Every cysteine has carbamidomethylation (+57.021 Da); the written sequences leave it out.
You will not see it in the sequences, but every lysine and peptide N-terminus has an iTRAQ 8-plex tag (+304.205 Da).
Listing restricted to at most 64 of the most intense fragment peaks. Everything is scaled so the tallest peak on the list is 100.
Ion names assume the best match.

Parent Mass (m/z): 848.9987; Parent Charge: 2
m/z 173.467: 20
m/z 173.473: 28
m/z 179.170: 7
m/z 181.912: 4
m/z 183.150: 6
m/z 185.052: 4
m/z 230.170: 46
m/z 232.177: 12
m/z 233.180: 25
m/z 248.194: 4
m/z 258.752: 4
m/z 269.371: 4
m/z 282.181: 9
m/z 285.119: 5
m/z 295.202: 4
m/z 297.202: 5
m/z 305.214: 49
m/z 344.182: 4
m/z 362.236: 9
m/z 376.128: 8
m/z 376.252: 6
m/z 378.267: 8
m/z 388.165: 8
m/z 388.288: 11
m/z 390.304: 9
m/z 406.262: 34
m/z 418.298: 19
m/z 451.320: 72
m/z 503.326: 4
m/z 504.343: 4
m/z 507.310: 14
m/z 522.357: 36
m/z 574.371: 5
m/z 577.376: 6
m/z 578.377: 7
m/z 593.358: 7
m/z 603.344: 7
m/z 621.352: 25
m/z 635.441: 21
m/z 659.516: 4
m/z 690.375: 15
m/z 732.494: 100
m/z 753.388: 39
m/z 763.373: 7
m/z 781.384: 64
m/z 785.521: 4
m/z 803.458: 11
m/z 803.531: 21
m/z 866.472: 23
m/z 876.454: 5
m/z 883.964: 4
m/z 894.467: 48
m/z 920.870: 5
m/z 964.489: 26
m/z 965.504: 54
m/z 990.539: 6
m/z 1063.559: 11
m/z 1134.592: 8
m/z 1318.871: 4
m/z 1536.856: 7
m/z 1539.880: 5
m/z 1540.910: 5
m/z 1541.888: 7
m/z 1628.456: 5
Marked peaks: 451.320: y(1) +K; 522.357: y(2) +A; 635.441: y(3) +L; 732.494: y(4) +P; 803.531: y(5) +A; 406.262: b(1) +T; 507.310: b(2) +T; 621.352: b(3) +N; 781.384: b(4) +C; 894.467: b(5) +L; 965.504: b(6) +A; 504.343: y(2)-H2O; 603.344: b(3)-H2O; 763.373: b(4)-H2O; 876.454: b(5)-H2O; 378.267: a(1); 593.358: a(3); 753.388: a(4); 866.472: a(5); 282.181: internal LAP; 376.128: internal TNC; 388.165: internal NCL; 305.214: whole tag
Candidates: {"TTNCLAPLAK": "99%"}
Observed mass: 1695.983 Da
Peptide ends: one end was not made by the enzyme

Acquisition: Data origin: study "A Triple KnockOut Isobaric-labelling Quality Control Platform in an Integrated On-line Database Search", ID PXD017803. The sample was taken from Saccharomyces cerevisiae. The study presents a quality control platform for isobaric-tag (TMTpro) quantification built on a Triple Knock-Out yeast digest standard, in which knockout channels reveal ratio compression from ion interference. Labelled standard digests are acquired with different acquisition methods to compare interference and instrument performance. Proteins were cut into peptides with trypsin. Ions fragmented via HCD.